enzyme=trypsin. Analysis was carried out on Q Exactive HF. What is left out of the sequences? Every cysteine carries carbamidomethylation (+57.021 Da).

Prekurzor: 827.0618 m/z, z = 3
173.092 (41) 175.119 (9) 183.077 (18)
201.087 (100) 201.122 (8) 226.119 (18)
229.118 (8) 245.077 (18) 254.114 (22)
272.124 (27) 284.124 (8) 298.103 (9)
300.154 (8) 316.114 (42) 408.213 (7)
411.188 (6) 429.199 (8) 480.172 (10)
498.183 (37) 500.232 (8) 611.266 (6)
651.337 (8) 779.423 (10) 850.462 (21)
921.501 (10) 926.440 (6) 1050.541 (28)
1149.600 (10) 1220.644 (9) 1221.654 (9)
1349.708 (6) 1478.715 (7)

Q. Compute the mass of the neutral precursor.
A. It comes to 2478.164 Da, via (m/z − 1.00728) × 3.

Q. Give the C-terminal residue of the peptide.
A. K, that is, lysine.

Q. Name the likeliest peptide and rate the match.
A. EAAEDLAEATEEAVEAAKATASSSK (confidence 99%)

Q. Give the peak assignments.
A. {"b2": 201.087, "internal AED": 316.114, "a2": 173.092, "b5-H2O": 498.183, "y11": 1050.541, "b3": 272.124, "b3-H2O": 254.114, "y9": 850.462, "b2-H2O": 183.077, "internal ED": 245.077, "y12": 1149.600, "y8": 779.423, "y10": 921.501, "internal AED-H2O": 298.103, "y13 iso1": 1221.654, "y13": 1220.644, "internal AEDL": 429.199, "internal DLA": 300.154, "y7": 651.337, "internal DL": 229.118, "internal DL-CO": 201.122, "y4": 408.213, "y15": 1478.715, "b6-H2O": 611.266, "y14": 1349.708}

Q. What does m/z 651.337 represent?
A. The identity of the m/z 651.337 peak is y7: the last 7 residues (ATASSSK), charge 1+.

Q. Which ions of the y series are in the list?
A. y4, y7, y8, y9, y10, y11, y12, y13, y14 and y15.

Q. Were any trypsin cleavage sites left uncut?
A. Yes, 1; the enzyme did not cut after K18.